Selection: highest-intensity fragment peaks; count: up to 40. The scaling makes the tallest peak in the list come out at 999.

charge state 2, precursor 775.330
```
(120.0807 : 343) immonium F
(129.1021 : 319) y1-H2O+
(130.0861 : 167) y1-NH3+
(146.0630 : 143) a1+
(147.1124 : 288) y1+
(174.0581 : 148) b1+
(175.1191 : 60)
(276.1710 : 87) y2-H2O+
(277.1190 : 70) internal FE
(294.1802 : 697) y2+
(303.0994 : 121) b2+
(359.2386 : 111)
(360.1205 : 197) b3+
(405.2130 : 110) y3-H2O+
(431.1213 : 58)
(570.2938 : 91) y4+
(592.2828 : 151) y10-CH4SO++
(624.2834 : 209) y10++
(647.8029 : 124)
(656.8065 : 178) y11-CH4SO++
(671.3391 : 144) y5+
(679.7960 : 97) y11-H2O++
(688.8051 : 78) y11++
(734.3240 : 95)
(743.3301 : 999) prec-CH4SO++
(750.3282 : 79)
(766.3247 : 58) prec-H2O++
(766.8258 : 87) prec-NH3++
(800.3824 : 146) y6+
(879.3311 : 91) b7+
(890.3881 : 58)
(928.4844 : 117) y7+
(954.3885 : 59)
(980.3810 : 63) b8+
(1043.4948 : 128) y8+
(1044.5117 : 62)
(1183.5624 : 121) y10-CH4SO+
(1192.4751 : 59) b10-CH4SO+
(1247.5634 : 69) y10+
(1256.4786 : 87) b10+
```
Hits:
1) (ac)-MEGM(ox)DKETFEFK	confident
Mods: acetylation on the N-terminus and oxidation on M4; Intensity explained: 89%; Taxon: Homo sapiens

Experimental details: Species: Homo sapiens. Fragmentation = HCD.